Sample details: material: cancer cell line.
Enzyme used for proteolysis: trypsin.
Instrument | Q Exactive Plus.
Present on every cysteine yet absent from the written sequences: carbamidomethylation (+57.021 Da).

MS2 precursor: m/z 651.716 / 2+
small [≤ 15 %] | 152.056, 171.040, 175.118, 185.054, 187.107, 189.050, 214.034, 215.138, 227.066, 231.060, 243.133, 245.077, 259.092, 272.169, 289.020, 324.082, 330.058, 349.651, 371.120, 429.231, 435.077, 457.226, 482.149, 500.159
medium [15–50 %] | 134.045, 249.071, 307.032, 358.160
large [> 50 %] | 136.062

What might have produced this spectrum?
IEDVGS[Phospho]DEEDD, probability 0.99

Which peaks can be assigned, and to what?
134.045,y1+
249.071,y2+
243.133,b2+
358.160,b3+
457.226,b4+
231.060,y2-H2O+
215.138,a2+
429.231,a4+

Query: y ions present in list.
y1 and y2.

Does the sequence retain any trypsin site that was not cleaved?
None.

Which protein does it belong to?
Heat shock protein HSP 90-beta (HSP90AB1, P08238), residues 250 to 260; number of other genes with the same peptide: 1.

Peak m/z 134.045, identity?
The annotation at m/z 134.045 is y1+, which stands for the last residue (D), charge 1+.